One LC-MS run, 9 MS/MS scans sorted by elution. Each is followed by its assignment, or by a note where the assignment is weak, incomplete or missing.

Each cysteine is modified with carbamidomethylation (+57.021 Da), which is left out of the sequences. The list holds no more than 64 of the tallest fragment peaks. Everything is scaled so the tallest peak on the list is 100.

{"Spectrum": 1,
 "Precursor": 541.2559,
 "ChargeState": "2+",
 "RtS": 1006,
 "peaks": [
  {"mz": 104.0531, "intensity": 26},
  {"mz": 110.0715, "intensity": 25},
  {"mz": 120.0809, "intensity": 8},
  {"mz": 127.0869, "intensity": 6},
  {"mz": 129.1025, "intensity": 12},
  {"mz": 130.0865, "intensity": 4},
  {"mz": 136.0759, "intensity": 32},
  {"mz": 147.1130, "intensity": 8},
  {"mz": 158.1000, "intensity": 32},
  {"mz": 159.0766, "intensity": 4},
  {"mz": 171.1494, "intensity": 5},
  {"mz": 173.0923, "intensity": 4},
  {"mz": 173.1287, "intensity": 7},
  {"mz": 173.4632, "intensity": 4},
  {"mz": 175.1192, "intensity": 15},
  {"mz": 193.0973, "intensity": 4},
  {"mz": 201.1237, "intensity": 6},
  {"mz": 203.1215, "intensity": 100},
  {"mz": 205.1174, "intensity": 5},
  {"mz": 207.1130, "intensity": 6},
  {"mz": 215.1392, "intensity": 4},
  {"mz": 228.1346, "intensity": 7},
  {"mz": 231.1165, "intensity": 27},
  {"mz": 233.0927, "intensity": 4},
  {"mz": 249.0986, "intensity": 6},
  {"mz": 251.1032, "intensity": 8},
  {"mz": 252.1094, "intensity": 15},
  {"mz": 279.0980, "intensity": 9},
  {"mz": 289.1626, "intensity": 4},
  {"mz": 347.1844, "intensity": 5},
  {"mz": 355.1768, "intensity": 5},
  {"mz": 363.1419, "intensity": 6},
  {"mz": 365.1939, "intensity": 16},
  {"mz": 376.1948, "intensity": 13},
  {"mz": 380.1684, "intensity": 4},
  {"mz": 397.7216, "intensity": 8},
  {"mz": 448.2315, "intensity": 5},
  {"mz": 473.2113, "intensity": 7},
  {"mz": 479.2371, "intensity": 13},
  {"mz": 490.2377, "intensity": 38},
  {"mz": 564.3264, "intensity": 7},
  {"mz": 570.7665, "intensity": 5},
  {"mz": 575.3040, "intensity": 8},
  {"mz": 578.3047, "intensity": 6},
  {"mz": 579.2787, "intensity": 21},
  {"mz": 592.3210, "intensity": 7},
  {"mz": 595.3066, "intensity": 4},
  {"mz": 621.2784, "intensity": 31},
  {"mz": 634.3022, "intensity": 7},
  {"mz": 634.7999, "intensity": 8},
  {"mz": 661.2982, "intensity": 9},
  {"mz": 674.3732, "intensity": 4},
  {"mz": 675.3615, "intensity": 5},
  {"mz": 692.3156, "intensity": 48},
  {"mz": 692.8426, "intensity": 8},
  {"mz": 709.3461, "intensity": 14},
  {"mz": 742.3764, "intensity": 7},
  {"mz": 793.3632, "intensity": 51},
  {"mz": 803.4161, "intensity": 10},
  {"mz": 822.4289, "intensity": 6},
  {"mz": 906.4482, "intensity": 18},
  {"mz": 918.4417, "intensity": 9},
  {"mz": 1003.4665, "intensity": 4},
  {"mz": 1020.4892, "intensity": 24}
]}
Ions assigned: none made
Top hit: no confident match

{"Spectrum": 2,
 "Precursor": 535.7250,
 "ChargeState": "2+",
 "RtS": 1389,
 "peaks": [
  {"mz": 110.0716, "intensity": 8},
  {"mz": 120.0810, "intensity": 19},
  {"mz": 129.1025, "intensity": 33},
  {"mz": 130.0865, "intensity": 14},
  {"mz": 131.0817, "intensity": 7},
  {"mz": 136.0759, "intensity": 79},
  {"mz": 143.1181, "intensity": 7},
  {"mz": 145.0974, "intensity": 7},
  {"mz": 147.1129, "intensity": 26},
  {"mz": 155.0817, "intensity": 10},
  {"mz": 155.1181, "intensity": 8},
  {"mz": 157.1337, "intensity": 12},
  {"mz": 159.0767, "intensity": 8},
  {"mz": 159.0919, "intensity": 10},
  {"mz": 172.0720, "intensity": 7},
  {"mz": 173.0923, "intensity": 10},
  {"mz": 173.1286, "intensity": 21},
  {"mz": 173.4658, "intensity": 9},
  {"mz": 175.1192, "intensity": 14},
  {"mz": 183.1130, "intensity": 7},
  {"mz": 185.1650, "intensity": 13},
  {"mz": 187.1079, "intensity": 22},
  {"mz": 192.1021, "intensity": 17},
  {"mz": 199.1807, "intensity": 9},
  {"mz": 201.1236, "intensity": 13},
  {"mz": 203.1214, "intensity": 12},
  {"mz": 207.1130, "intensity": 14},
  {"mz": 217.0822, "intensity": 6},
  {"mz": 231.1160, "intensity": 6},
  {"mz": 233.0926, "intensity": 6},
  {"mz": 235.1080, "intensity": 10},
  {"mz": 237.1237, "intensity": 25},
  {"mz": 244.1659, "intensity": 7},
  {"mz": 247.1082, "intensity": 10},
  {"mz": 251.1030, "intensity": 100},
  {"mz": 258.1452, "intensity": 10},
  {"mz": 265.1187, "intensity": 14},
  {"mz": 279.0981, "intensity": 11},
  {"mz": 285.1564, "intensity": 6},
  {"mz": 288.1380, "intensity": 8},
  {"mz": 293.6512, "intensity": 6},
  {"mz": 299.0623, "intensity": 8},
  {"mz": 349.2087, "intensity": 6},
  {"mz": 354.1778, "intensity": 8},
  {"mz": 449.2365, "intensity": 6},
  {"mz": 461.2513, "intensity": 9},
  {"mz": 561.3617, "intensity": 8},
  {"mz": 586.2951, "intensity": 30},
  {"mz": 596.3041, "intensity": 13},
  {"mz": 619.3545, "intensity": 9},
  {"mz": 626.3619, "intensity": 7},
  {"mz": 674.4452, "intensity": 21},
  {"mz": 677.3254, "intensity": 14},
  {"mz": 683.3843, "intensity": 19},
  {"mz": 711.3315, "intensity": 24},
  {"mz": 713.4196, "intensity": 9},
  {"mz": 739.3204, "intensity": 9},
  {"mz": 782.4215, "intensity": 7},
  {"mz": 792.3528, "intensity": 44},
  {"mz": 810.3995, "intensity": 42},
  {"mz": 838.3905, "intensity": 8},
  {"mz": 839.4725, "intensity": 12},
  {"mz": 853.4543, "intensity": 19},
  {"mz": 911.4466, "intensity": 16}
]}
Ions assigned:
- y1 +K, 147.1129
- y3 +WQ, 461.2513
- y5 +TD, 677.3254
- y6 +D, 792.3528
- b2 +DY, 279.0981
- y1-H2O, 129.1025
- y1-NH3, 130.0865
- y2-NH3, 258.1452
- a2, 251.1030
- Y immonium, 136.0759
- W immonium, 159.0919
Top hit: DYDTDWQK (prob. 55%) / none of these (prob. 45%)

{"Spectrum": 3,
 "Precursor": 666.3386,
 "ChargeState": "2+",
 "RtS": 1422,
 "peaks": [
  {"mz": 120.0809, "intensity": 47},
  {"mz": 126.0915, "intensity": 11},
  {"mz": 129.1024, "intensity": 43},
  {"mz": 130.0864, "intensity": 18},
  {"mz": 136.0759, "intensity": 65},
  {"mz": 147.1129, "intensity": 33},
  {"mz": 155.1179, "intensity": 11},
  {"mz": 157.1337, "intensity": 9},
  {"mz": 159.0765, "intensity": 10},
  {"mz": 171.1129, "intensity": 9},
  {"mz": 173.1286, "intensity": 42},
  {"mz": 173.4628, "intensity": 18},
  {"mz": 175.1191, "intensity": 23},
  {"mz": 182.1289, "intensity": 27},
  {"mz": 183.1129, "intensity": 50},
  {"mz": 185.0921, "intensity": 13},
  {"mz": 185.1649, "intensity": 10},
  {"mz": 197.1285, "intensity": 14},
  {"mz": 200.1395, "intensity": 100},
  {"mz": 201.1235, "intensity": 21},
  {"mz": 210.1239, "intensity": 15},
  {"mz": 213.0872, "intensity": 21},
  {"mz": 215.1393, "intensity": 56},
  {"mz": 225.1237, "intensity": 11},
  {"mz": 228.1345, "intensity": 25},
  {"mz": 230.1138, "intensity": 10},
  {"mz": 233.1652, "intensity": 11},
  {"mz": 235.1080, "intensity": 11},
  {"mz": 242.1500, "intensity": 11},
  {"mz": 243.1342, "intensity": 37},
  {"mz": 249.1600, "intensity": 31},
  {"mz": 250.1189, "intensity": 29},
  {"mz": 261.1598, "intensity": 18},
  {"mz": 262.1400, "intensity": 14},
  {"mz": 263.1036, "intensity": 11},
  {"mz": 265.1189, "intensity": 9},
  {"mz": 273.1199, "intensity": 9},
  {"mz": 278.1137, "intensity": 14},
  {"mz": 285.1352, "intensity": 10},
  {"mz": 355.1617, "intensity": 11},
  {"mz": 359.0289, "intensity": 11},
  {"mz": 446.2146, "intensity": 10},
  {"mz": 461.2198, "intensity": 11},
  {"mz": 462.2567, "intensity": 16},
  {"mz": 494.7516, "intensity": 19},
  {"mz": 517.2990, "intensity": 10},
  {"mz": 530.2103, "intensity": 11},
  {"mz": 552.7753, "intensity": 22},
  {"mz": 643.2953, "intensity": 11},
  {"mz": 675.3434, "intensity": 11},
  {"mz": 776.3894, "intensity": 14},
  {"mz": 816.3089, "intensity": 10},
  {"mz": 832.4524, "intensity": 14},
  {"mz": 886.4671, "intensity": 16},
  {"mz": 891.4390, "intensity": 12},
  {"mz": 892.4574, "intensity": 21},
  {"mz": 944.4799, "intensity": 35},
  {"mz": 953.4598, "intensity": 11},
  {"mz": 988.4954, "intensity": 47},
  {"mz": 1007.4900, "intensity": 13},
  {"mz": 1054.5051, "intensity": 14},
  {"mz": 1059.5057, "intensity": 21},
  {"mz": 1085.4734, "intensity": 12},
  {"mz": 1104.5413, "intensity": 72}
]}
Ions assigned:
- y1 +K, 147.1129
- y2 +D, 262.1400
- y4 +TV, 462.2567
- y8, 892.4574
- y9 +D, 1007.4900
- y10 +P, 1104.5413
- y10++, 552.7753
- b2 +QV, 228.1345
- y1-H2O, 129.1024
- y1-NH3, 130.0864
- b2-H2O, 210.1239
- b9-H2O, 953.4598
- a2, 200.1395
- internal PDSTE, 530.2103
- internal PDSTEI, 643.2953
Top hit: QVPDSTEITVDK (prob. 95%)

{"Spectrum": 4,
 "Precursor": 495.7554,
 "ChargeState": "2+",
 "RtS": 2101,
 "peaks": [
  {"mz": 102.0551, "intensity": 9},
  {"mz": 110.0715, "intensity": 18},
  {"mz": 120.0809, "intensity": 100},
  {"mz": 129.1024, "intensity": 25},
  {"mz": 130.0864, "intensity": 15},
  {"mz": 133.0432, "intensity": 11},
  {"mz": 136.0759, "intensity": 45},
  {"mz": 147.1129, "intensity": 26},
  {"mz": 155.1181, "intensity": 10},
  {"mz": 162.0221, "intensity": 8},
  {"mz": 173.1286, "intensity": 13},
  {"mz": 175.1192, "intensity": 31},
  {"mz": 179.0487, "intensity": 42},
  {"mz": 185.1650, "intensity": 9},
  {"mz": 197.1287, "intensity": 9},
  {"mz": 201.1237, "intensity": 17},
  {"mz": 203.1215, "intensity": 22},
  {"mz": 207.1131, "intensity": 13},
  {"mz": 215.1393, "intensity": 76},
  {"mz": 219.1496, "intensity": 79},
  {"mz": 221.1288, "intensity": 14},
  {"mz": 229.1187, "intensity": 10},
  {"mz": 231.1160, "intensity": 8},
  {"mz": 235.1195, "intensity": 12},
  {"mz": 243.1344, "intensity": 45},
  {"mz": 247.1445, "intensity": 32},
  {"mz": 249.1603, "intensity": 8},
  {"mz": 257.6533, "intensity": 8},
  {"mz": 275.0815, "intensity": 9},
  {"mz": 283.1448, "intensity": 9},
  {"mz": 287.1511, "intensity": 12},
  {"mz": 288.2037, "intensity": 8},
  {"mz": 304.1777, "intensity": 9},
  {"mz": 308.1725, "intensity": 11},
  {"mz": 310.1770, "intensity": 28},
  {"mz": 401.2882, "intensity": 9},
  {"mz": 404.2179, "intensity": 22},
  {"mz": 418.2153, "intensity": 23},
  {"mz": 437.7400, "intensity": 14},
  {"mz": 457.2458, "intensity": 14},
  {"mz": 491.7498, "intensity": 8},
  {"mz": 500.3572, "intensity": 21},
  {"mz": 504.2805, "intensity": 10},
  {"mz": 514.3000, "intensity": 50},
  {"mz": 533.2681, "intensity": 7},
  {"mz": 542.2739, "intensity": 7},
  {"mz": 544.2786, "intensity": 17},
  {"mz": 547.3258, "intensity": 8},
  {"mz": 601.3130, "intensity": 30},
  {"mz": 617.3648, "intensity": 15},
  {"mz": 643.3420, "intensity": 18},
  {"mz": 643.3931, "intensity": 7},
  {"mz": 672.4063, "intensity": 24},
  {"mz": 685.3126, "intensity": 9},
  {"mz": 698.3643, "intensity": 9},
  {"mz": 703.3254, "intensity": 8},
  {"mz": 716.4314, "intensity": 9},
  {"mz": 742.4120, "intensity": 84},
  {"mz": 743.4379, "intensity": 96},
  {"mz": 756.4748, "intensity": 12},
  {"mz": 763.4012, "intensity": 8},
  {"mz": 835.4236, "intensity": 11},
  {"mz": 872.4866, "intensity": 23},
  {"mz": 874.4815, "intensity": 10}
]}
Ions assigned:
- y1 +R, 175.1192
- y2 +L, 288.2037
- y4 +DT, 504.2805
- y5 +L, 617.3648
- y6 +V, 716.4314
- b2 +CN, 275.0815
- a1, 133.0432
Top hit: CNVLDTLR (prob. 70%) / none of these (prob. 30%)

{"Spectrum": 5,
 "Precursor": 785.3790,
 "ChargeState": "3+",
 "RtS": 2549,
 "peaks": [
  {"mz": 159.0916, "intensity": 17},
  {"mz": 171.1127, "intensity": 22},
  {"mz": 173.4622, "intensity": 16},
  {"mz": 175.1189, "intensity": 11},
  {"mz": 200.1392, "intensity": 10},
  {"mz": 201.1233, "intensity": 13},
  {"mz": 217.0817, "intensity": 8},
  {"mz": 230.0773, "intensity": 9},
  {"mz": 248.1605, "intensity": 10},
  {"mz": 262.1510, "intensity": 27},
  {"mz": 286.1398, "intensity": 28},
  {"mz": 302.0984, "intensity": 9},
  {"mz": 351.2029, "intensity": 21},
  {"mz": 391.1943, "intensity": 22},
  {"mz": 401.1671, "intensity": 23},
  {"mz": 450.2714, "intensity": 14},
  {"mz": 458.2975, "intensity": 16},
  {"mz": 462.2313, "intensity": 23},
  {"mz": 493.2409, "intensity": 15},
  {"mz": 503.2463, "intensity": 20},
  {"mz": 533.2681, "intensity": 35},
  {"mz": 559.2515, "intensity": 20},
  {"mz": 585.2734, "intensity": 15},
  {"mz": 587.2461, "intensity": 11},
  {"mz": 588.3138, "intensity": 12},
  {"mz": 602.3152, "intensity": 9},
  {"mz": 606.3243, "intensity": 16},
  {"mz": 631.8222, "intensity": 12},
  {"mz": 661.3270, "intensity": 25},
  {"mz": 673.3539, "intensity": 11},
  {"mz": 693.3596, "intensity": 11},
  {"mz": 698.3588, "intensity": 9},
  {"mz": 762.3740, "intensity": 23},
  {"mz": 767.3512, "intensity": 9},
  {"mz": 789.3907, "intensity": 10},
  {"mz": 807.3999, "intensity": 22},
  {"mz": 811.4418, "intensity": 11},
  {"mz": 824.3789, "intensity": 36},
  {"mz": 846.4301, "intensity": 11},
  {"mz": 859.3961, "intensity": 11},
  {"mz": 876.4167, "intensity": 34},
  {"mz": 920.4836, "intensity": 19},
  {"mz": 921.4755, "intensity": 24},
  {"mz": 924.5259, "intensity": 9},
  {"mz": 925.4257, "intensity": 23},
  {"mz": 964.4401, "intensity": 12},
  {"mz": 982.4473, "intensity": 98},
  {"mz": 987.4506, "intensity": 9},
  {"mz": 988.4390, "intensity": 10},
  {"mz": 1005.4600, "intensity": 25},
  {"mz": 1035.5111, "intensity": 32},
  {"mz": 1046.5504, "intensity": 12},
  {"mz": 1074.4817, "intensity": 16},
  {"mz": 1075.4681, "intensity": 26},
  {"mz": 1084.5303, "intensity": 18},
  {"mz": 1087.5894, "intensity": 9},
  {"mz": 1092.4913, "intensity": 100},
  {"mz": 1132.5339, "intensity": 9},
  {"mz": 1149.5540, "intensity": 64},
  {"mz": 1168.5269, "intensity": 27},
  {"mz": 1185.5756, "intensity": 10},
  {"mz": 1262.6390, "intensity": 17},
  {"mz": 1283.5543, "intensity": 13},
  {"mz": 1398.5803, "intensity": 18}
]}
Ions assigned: none made
Top hit: unknown

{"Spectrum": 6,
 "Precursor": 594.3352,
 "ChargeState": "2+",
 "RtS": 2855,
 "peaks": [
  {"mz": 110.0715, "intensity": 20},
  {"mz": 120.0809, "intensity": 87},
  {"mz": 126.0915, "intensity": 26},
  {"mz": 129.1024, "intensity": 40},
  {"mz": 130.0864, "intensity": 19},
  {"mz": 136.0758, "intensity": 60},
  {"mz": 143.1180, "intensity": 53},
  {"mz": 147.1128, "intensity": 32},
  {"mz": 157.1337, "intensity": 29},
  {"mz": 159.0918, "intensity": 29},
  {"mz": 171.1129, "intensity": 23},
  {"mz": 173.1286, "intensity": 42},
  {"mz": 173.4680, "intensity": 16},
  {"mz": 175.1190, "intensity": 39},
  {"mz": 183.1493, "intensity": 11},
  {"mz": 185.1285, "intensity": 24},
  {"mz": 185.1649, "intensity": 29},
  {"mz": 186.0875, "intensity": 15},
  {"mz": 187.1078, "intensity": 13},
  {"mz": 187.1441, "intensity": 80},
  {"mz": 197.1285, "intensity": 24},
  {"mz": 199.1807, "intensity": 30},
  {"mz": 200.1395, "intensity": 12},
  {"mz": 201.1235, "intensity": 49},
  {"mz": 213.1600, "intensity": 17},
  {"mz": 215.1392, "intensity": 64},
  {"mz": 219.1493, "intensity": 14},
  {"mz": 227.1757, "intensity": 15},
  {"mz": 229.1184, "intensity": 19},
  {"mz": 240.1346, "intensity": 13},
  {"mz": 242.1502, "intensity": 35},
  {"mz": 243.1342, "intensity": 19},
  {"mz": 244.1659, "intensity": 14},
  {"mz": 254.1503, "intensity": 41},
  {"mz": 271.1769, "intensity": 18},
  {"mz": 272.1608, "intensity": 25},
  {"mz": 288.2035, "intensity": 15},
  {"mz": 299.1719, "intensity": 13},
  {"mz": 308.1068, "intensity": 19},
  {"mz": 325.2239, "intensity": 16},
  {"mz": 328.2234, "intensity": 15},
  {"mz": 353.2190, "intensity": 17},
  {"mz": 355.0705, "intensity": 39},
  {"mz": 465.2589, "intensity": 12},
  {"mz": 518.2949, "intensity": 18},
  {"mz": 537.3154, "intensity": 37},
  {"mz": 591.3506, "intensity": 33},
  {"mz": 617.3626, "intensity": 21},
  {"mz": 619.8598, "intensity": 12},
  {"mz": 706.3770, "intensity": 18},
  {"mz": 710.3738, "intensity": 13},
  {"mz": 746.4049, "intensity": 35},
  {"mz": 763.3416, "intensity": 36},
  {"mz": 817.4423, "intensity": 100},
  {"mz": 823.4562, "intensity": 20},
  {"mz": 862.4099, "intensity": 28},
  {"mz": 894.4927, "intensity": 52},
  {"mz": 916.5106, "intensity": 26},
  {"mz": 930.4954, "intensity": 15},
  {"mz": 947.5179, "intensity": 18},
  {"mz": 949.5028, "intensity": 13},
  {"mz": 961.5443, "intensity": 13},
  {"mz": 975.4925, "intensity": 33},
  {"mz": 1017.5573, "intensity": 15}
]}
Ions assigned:
- y1 +R, 175.1190
- y2 +L, 288.2035
- y4 +TE, 518.2949
- y5 +V, 617.3626
- y6 +E, 746.4049
- y7 +A, 817.4423
- y8 +V, 916.5106
- y9 +T, 1017.5573
- b2 +GL, 171.1129
- b3 +T, 272.1608
- y2-NH3, 271.1769
- b3-H2O, 254.1503
- b4-H2O, 353.2190
- a2, 143.1180
- a3, 244.1659
Top hit: GLTVAEVTELR (prob. 99%)

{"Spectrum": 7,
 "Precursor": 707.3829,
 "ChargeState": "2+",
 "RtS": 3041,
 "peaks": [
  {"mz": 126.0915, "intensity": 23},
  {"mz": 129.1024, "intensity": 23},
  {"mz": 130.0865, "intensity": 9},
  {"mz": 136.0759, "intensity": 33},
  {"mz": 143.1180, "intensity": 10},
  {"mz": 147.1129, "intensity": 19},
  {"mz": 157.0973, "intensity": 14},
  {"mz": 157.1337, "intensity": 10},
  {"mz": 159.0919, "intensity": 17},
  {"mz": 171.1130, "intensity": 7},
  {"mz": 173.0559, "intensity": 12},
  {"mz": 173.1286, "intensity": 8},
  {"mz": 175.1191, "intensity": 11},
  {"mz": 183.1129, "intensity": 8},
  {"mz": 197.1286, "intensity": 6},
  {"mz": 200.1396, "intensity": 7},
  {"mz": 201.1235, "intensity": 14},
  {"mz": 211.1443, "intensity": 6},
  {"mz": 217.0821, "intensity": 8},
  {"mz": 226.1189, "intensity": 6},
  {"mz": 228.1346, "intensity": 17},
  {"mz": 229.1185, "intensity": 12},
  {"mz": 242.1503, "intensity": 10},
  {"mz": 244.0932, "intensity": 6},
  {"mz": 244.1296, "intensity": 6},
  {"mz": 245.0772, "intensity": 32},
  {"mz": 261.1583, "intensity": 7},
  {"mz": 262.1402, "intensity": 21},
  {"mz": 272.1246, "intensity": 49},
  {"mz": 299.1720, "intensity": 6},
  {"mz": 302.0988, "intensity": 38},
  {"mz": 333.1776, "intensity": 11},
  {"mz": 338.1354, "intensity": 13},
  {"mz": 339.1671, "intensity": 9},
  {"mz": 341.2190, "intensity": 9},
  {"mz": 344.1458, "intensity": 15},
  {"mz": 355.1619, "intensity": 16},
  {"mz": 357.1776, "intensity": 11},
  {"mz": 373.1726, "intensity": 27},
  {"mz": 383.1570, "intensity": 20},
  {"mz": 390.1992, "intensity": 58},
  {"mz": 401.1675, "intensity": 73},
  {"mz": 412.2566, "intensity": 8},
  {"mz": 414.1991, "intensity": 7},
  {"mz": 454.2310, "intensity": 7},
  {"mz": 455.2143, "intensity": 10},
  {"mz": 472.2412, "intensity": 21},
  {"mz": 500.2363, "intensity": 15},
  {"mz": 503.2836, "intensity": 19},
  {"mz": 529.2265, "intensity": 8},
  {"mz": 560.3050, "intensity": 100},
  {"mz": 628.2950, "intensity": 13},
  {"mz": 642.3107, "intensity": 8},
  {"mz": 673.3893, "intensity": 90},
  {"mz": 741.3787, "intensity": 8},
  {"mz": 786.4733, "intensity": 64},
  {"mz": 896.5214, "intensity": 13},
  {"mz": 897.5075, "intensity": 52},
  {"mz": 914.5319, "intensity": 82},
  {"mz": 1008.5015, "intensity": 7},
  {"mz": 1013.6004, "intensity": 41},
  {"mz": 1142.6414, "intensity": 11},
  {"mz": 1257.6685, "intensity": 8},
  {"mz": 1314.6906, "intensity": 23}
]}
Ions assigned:
- y1 +K, 147.1129
- y2 +N, 261.1583
- y3 +E, 390.1992
- y4 +L, 503.2836
- y5 +G, 560.3050
- y6 +I, 673.3893
- y11, 1142.6414
- b3 +EAA, 272.1246
- b8, 741.3787
- y1-H2O, 129.1024
- y1-NH3, 130.0865
- y3-NH3, 373.1726
- a3, 244.1296
- internal GIG, 228.1346
- internal LEN-H2O, 339.1671
- internal LGIG, 341.2190
- internal LEN, 357.1776
- internal GLEN, 414.1991
Top hit: EAAIADLGIGLENK (prob. 55%) / EAAIDALGIGLENK (prob. 30%) / EAAIADGLIGLENK (prob. 5%)
These differ by one swap of neighbours.

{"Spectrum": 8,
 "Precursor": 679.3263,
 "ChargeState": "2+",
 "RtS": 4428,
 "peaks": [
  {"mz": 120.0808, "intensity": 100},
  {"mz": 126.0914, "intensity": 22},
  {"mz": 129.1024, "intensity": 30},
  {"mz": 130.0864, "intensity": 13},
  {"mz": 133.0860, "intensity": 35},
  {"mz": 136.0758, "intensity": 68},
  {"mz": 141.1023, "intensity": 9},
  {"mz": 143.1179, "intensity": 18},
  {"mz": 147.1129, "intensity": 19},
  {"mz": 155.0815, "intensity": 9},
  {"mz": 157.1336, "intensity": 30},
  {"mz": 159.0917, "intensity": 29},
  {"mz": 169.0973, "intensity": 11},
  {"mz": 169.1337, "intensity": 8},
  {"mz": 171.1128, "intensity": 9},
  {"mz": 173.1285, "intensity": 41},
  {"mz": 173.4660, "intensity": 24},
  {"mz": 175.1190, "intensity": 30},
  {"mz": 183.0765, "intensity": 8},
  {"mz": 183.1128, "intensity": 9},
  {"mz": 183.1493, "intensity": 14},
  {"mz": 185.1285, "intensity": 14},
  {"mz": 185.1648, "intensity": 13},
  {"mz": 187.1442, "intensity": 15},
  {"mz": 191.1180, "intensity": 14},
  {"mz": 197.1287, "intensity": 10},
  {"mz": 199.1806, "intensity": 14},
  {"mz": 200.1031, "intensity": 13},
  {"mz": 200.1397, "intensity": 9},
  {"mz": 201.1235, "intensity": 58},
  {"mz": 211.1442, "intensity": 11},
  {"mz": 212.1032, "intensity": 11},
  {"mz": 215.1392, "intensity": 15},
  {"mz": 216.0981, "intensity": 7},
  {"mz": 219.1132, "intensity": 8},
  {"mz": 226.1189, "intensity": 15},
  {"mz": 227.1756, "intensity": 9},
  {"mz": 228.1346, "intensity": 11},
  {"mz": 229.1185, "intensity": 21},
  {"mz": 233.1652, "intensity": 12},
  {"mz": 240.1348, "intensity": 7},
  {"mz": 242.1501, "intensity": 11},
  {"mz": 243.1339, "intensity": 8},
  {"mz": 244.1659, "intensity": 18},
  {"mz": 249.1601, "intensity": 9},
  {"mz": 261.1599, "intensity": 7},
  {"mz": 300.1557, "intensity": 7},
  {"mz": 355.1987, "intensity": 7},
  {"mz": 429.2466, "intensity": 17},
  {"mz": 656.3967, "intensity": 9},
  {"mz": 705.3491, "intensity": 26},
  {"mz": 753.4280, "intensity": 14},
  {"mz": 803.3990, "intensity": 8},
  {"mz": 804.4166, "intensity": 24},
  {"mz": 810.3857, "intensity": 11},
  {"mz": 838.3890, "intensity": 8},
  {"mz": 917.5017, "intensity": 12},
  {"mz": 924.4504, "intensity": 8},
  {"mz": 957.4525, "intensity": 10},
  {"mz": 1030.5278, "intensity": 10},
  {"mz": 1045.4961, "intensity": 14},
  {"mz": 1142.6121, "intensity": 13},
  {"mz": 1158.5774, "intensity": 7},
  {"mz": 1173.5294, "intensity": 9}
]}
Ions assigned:
- y1 +R, 175.1190
- y6, 810.3857
- y7 +F, 957.4525
- y9 +TD, 1173.5294
- b2 +AL, 185.1285
- a2, 157.1336
- F immonium, 120.0808
Top hit: ALTDFMVEFER (prob. 55%) / none of these (prob. 45%)

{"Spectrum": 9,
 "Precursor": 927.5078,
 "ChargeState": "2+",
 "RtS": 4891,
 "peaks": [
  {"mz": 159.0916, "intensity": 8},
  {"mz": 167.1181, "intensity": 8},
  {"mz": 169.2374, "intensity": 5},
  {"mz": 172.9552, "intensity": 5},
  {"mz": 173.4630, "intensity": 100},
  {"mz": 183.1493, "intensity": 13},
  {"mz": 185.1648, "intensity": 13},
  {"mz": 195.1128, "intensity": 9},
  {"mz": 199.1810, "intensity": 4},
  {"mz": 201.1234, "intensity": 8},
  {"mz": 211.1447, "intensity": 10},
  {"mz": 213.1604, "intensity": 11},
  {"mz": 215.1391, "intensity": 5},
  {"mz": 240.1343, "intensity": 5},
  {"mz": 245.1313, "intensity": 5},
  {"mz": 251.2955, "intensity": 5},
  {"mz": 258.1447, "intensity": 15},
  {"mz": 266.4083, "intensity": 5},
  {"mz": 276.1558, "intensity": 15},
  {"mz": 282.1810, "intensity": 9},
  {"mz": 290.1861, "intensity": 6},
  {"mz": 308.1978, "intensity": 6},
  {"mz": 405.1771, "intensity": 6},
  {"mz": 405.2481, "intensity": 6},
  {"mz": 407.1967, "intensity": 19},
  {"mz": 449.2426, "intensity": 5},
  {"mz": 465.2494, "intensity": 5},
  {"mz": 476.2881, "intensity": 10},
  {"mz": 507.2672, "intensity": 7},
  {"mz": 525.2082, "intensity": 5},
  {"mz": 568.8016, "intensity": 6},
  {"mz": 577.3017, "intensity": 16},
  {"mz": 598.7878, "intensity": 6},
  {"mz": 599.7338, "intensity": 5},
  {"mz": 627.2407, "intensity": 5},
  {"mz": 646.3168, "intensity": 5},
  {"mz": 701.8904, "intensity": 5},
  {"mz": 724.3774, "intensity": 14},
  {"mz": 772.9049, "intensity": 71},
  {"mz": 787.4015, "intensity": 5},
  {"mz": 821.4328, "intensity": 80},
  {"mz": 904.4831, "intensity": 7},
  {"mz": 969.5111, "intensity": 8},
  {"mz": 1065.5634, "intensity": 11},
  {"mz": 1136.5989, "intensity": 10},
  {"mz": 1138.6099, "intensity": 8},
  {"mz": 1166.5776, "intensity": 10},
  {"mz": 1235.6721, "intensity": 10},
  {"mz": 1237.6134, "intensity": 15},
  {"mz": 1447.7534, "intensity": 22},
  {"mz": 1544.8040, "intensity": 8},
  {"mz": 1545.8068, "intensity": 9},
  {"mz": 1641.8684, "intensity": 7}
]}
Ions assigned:
- y2 +EK, 276.1558
- y3 +M, 407.1967
- y5 +AV, 577.3017
- y8 +VLD, 904.4831
- y10 +FD, 1166.5776
- y11 +A, 1237.6134
- y13 +PL, 1447.7534
- y13++, 724.3774
- y14 +P, 1544.8040
- y14++, 772.9049
- y15 +P, 1641.8684
- y15++, 821.4328
- b2 +LV, 213.1604
- y2-H2O, 258.1447
- y7-H2O, 787.4015
- a2, 185.1648
- internal PP-CO, 167.1181
- internal PL-CO, 183.1493
- internal PP, 195.1128
- internal PL, 211.1447
- internal PLA, 282.1810
- internal PPL, 308.1978
- internal PPPL, 405.2481
- internal PPPLA, 476.2881
- y14 M+1, 1545.8068
Top hit: LVPPPLAFDVLDAVMEK (prob. 99%)

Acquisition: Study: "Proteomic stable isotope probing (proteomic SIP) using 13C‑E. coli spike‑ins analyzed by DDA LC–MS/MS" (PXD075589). The enzyme used for digestion was trypsin. Fragment spectra were generated by HCD and measured on Orbitrap Fusion.